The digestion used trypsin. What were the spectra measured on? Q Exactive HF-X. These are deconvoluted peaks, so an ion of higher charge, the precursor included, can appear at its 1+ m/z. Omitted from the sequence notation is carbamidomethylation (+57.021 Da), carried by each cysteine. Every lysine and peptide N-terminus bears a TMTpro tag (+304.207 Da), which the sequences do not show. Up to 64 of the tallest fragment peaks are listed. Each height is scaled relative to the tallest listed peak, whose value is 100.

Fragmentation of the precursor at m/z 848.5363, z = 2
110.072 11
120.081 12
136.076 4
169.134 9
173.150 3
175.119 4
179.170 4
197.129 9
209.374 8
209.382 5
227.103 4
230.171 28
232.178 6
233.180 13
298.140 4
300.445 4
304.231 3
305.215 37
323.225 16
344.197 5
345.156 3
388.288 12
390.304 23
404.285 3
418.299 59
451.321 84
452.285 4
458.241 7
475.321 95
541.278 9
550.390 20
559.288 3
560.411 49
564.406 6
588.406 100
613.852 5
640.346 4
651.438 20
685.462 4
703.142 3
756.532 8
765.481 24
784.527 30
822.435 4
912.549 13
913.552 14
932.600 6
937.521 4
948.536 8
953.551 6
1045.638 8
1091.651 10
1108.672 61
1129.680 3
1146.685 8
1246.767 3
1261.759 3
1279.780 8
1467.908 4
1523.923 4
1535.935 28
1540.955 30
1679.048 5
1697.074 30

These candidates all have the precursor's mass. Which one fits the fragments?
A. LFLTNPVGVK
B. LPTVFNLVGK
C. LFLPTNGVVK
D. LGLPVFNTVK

Choice D (LGLPVFNTVK). Tally of matched b and y ions: 4 for A, 2 for B, 4 for C and 13 for D.

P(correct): 0.99
Fragment matches: 120.081 is immonium F | 169.134 is int. PV-CO | 197.129 is int. PV | 305.215 is whole tag | 344.197 is int. PVF | 390.304 is a(1) | 418.299 is b(1) | 451.321 is y(1) | 458.241 is int. PVFN | 475.321 is b(2) | 550.390 is y(2) | 559.288 is int. PVFNT | 560.411 is a(3) | 588.406 is b(3) | 651.438 is y(3) | 685.462 is b(4) | 756.532 is a(5) | 765.481 is y(4) | 784.527 is b(5) | 912.549 is y(5) | 913.552 is y(5) M+1 | 1045.638 is b(7) | 1091.651 is y(7)-NH3 | 1108.672 is y(7) | 1146.685 is b(8) | 1261.759 is y(9)-NH3